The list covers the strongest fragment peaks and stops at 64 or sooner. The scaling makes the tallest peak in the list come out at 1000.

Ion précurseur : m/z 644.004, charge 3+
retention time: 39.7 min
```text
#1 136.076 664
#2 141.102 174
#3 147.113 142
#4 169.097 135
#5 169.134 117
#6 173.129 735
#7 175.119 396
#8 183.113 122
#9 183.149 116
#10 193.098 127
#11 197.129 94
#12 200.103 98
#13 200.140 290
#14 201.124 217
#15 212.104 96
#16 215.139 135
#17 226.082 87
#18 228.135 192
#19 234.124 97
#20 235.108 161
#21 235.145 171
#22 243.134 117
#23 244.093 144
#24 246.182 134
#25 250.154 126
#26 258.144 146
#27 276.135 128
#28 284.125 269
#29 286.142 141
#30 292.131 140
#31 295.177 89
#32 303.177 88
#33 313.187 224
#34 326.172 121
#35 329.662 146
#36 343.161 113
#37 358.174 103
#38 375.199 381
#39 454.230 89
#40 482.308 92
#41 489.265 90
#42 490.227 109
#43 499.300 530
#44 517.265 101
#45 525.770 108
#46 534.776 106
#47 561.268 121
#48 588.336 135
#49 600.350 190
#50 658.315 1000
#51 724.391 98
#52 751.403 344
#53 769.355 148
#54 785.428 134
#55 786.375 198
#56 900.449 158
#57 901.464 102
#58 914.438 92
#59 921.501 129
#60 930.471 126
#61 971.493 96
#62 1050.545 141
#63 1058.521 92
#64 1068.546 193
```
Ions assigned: 136.076 = Y immonium, 147.113 = y1, 200.103 = b2, 246.182 = y2, 295.177 = b3-H2O, 313.187 = b3, 326.172 = internal PLD, 343.161 = internal VQD, 454.230 = internal PLDQ, 489.265 = y4, 517.265 = y9-NH3 2+, 525.770 = y9 2+, 588.336 = y5, 751.403 = y6, 901.464 = y16 2+, 921.501 = y8, 1050.545 = y9
Ranking:
1. QAIPLDQNEGIYVQDVK (99%)
Intensity explained: 24%
Backbone bonds with an ion: 10 of 16
Protein match: Major vault protein (Mvp, Q9EQK5)
Residues: 378-394
Species: Mus musculus
Another precursor seems to contribute: SLGYAYVNFQQPADAER (3+, m/z 643.65): 175.119 = y1, 201.124 = b2, 258.144 = b3, 375.199 = y3, 490.227 = y4, 561.268 = y5, 658.315 = y6, 786.375 = y7, 914.438 = y8

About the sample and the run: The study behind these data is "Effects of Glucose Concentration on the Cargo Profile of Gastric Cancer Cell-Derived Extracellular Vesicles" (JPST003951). The sample originates from Mus musculus. Conditions of this sample: strain: GAN-KP gastric cancer cells; material: extracellular vesicles from conditioned medium. The enzyme used for digestion was trypsin. Measurements were performed with Q Exactive as the instrument.